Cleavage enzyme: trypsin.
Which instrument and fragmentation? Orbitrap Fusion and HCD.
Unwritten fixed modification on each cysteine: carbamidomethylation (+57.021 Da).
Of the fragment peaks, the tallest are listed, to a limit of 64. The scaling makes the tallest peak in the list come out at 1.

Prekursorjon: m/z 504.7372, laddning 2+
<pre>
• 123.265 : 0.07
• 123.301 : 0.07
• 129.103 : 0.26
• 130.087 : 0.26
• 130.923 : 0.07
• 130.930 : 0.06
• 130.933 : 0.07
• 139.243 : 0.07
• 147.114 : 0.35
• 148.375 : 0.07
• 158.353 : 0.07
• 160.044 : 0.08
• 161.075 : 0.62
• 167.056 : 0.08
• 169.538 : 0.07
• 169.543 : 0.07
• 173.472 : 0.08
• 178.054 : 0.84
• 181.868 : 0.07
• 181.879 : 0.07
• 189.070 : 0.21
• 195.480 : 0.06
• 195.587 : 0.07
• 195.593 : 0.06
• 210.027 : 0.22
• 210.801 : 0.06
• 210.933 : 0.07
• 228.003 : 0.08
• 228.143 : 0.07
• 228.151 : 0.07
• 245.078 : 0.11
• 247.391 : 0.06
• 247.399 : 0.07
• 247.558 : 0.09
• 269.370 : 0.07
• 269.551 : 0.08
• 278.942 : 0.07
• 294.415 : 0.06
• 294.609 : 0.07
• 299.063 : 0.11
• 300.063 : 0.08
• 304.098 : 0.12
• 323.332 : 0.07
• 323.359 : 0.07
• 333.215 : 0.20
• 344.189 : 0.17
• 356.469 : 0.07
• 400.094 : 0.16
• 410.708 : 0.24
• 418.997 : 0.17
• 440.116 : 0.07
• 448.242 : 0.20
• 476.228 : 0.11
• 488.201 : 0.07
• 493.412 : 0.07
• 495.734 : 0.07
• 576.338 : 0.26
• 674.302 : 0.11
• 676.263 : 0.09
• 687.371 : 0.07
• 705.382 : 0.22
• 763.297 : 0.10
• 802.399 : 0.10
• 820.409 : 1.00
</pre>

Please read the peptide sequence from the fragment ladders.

A neutral mass of 1007.460 Da follows from the precursor at m/z 504.7372 with charge 2+.

For the y series, read from the C-terminus and start from water plus a proton (19.018):
y1 147.114: +128.096 = K
y3 333.215: +186.101 = a gap consistent with S + V
y4 448.242: +115.027 = D
y5 576.338: +128.096 = K
y6 705.382: +129.044 = E
y7 820.409: +115.027 = D
From the last y ion to the whole peptide (MH+): 188.06 = a gap consistent with G + M

b ions: N-terminus first, starting mass one proton (1.007):
b2 189.070: +188.063 = a gap consistent with G + M, or S + T
b3 304.098: +115.028 = D
b? 676.263: +372.165 = possibly W + W
b? 763.297: +87.034 = S
From the last b ion up to MH+ less water: 227.16 = a gap consistent with K + V

Between the cleavages of b 763.297 and y 147.114, by the precursor mass: 99.06 = V

Partial sequence: [188.063 Da]DEKDSVK.

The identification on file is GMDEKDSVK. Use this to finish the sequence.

Gap 188.063 -> GM (188.062)
Its calculated mass is 1007.459 Da, and the precursor gives 1007.460.

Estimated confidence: very strong
Fragment ions:
mz,ion
129.103,y1-18
130.087,y1-17
147.114,y1
161.075,a2
189.070,b2
245.078,int. DE
304.098,b3
333.215,y3
344.189,y6-18^2
410.708,y7^2
448.242,y4
476.228,y8^2
488.201,int. DEKD
495.734,p-18^2
576.338,y5
676.263,b6
687.371,y6-18
705.382,y6
763.297,b7
802.399,y7-18
820.409,y7